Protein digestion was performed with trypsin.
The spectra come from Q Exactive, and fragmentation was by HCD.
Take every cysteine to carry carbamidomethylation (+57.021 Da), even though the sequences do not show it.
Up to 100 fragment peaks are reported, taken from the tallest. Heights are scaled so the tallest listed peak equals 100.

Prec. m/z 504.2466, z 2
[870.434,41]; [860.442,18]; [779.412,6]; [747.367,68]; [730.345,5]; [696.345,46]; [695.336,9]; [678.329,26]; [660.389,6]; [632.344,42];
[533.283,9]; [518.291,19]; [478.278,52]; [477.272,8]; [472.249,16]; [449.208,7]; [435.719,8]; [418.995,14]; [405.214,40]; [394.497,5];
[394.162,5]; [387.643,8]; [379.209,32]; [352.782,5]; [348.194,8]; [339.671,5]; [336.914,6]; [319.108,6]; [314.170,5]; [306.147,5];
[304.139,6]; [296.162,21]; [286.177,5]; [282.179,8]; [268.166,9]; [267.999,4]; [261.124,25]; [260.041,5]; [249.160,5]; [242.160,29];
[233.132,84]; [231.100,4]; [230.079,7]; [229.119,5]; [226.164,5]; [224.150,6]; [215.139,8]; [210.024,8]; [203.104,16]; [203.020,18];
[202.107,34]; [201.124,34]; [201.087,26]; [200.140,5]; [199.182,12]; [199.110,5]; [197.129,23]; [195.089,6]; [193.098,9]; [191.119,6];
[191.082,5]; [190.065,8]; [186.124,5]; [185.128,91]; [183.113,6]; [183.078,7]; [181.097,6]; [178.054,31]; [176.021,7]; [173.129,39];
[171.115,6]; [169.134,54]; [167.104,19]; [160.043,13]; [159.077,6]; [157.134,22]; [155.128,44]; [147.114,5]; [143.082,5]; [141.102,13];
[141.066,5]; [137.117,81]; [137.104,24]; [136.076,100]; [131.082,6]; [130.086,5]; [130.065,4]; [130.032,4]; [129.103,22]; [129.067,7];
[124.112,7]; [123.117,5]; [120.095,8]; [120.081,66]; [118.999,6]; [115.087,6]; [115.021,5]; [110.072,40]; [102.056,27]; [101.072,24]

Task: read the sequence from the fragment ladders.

The precursor is at m/z 504.2466, its charge is 2+, and its neutral mass is 1006.479 Da.

For the y series, read from the C-terminus and start from water plus a proton (19.018):
y1 185.128: +166.110 = R(+10.01)
y2 348.194: +163.066 = Y
y3 405.214: +57.020 = G
y4 518.291: +113.077 = L/I
y5 632.344: +114.053 = N
y6 747.367: +115.023 = D
y7 860.442: +113.075 = L/I
What is left from the last y ion to MH+: 147.04 = M(+15.99)

The assignment is M(ox)LDNLGYR(+10), and calculation gives its mass as 1006.478 Da. The masses do not tell L from I, so that choice is not read from the ladders.

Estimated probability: 99%
Matched peaks: 136.076 -> imm. Y, 185.128 -> y1, 233.132 -> a2, 747.367 -> y6, 632.344 -> y5, 405.214 -> y3, 261.124 -> b2, 197.129 -> b2-CH4SO, 518.291 -> y4, 860.442 -> y7, 472.249 -> precursor-CH4SO++, 348.194 -> y2, 730.345 -> y6-NH3